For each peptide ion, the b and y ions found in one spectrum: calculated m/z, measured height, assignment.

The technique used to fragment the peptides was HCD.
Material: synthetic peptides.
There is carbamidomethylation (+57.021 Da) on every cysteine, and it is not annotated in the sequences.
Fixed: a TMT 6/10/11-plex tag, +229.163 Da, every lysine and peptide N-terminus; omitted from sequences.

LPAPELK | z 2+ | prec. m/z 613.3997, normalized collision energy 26
343.254	88	b1
358.231	8	y4++
376.276	4	y1
440.307	1	b2
442.276	7	y6++
489.360	6	y2
511.344	9	b3
715.455	16	y4
737.440	4	b5
786.492	2	y5
850.524	2	b6
883.545	100	y6

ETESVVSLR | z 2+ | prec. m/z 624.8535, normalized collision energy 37
175.119	100	y1
288.203	11	y2
359.213	44	b1
375.235	11	y3
460.260	17	b2
474.303	11	y4
573.372	6	y5
589.303	39	b3
660.404	39	y6
676.335	94	b4
775.404	94	b5
789.446	11	y7
874.472	39	b6
890.494	44	y8
961.504	28	b7

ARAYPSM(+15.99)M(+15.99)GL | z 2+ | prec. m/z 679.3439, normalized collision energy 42
132.102	38	y1
189.123	54	y2
301.207	12	b1
336.159	15	y3
394.734	38	b5++
438.250	100	b6++
457.308	22	b2
511.768	50	b7++
528.346	15	b3
585.286	6	b8++
691.409	32	b4
788.462	3	b5
875.494	38	b6
1022.529	6	b7

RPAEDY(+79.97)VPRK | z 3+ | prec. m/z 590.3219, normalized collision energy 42
193.639	2	b1++
266.692	4	y2++
277.684	3	b3++
315.218	37	y3++
342.206	7	b4++
364.753	9	y4++
376.276	67	y1
386.271	81	b1
399.719	71	b5++
486.267	100	y5++
521.234	28	b6++
532.377	2	y2
543.781	19	y6++
554.361	4	b3
570.768	8	b7++
608.302	4	y7++
619.294	2	b8++
629.430	10	y3
692.347	74	y9++
697.345	7	b9++
728.498	2	y4
798.431	53	b5
971.528	3	y5
1041.460	6	b6
1086.555	2	y6
1140.529	3	b7
1383.687	4	y9

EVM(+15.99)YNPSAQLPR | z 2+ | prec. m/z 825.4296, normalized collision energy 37
175.119	12	y1
272.172	28	y2
359.213	100	b1
385.256	9	y3
458.281	44	b2
513.314	6	y4
584.352	9	y5
605.317	16	b3
671.383	6	y6
768.436	47	y7
1045.542	28	y9
1137.545	3	b8

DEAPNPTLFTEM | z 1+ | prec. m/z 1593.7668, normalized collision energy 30
345.197	28	b1
474.240	33	b2
545.277	81	b3
642.330	12	b4
756.373	100	b5
838.401	21	y7
853.425	7	b6
954.473	44	b7
1049.497	45	y9
1067.557	74	b8
1120.534	8	y10
1214.625	54	b9
1249.577	4	y11
1315.673	21	b10
1444.716	23	b11

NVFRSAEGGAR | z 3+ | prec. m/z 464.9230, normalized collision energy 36
175.119	86	y1
180.603	1	y4++
246.156	4	y2
280.643	1	y6++
303.178	8	y3
344.213	49	b1
360.199	100	y4
373.729	38	b4++
402.210	4	y8++
417.245	5	b5++
443.282	98	b2
452.764	7	b6++
475.744	9	y9++
489.242	50	y5
517.285	21	b7++
525.278	10	y10++
545.796	13	b8++
560.279	38	y6
574.307	56	b9++
590.350	26	b3
609.825	32	b10++
647.311	57	y7